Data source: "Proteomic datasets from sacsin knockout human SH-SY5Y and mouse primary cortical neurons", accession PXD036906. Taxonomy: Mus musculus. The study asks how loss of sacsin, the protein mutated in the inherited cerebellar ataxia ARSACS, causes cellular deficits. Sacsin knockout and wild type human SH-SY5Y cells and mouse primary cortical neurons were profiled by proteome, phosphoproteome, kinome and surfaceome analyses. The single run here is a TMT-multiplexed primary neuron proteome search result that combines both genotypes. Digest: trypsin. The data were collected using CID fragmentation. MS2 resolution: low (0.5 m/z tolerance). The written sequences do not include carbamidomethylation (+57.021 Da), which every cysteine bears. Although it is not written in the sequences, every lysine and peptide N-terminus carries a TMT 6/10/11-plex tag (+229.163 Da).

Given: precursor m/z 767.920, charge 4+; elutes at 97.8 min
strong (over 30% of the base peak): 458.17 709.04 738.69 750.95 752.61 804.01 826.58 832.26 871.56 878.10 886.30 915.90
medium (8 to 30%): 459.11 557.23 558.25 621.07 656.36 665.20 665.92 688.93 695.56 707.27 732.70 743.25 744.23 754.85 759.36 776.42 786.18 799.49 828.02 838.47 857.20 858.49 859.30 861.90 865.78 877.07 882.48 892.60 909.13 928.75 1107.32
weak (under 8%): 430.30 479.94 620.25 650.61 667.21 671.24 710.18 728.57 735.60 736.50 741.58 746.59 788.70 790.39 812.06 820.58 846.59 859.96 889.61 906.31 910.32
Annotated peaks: {"826.58": "y15++", "915.90": "b16++", "458.17": "y3", "557.23": "y4", "1107.32": "b20++", "459.11": "y3 M+1", "744.23": "b5", "859.30": "b15++", "743.25": "y6", "838.47": "y7-H2O", "656.36": "y5", "430.30": "b2", "620.25": "y11++"}
Rank 1: TVVNTITGSTNVGDQLPTGQLSVVPWR, 90%
Molecular formula: C132[13C]4H223N36[15N]O43 | Theoretical neutral mass: 3067.6505 Da | Matched intensity: 24% | Backbone bonds with an ion: 10 of 26 | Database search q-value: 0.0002 | Protein's organism: Mus musculus | Precursor neutral mass: 3067.651 Da | Residues whose order the peaks leave open: T1-V2, V3-T5, I6-V12, G13-Q15, P17-Q20, P25-R27